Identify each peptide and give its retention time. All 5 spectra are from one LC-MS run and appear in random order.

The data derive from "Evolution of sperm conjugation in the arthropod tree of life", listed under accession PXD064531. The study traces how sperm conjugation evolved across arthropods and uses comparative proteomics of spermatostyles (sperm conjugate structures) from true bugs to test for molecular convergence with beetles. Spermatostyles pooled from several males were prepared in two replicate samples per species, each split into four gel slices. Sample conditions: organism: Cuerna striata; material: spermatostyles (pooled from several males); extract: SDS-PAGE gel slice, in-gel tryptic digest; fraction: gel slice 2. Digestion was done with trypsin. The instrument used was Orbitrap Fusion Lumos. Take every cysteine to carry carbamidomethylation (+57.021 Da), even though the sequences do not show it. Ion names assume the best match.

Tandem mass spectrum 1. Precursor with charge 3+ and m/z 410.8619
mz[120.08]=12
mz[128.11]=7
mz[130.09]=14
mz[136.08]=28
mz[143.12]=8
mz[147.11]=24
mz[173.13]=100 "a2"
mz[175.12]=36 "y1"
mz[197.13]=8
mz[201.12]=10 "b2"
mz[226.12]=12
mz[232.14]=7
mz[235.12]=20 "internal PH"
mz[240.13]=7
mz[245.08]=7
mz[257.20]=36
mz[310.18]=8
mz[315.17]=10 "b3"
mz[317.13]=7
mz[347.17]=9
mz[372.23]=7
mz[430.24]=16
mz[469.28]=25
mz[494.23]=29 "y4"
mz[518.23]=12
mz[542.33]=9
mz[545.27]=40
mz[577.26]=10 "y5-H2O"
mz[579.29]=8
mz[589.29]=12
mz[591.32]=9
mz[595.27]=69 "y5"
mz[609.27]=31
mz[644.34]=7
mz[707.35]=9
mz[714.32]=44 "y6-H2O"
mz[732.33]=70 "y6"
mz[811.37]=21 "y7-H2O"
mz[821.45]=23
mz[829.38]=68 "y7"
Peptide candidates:
1) SINSPHTGMMR - high
tR = 39.5 min

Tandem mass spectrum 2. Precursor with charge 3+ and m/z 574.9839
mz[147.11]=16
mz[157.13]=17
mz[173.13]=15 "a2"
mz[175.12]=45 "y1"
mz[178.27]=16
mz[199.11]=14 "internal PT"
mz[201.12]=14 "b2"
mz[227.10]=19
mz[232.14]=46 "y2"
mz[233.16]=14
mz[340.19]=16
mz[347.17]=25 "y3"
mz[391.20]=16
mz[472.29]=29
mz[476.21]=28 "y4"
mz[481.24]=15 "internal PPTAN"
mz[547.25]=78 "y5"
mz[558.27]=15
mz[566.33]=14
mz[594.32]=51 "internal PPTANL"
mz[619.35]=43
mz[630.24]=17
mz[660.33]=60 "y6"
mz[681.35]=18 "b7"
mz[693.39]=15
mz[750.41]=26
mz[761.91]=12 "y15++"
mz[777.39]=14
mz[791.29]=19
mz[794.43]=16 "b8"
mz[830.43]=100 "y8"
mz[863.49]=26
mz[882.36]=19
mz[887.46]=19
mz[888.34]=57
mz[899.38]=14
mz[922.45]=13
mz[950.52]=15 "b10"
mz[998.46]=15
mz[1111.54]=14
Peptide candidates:
1) LSPPTANLVGLLAEN[Deamidated]GR - high
tR = 100.2 min

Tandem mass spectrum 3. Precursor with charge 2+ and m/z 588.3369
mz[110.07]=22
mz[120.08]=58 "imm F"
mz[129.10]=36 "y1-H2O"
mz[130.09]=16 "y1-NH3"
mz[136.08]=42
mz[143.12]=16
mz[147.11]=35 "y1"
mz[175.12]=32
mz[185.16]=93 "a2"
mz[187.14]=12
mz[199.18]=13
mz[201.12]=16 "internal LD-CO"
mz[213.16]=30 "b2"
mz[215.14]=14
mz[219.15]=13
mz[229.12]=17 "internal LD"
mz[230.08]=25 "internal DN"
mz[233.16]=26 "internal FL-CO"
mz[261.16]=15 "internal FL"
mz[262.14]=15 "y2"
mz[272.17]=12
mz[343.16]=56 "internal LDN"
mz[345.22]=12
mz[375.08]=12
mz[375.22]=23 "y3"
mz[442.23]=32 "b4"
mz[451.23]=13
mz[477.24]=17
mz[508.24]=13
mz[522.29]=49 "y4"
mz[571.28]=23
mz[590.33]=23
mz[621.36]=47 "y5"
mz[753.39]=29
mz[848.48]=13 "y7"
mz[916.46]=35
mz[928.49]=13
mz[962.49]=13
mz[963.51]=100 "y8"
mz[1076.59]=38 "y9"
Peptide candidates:
1) VLDNIVFLDK - high
tR = 87.7 min

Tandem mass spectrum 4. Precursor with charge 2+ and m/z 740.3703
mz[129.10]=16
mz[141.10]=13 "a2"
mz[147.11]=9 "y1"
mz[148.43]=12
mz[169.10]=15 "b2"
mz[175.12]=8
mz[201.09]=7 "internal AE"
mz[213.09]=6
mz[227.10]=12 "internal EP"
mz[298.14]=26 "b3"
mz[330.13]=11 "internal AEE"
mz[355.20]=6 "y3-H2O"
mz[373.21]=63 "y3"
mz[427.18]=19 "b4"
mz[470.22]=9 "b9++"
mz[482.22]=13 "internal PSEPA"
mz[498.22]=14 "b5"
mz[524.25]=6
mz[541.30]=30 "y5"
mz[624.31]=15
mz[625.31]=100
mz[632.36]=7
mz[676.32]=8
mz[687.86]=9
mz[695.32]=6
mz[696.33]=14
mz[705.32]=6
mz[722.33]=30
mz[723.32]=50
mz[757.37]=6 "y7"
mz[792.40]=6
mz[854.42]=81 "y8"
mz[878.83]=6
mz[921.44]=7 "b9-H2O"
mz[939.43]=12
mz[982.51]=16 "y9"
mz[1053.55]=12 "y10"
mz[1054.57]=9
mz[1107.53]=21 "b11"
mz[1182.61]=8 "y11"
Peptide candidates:
1) PAEEAKPSEPAPEK - high
tR = 28.0 min

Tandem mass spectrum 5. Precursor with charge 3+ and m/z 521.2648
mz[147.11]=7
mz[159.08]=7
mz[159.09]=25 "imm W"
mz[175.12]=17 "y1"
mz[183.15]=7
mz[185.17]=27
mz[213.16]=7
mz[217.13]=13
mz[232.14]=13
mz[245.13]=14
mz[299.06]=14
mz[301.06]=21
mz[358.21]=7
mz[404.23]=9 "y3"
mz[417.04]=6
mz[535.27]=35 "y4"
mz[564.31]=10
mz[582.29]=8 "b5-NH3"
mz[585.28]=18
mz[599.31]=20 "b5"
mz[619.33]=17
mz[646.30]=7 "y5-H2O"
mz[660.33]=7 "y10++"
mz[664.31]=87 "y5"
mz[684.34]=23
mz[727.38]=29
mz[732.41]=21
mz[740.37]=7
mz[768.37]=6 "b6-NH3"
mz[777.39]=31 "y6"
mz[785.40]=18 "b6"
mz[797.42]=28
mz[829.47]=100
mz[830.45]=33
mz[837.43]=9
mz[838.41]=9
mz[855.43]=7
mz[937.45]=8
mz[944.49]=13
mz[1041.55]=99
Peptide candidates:
1) KNINEWIQ[Deamidated]MQTR - high
tR = 70.6 min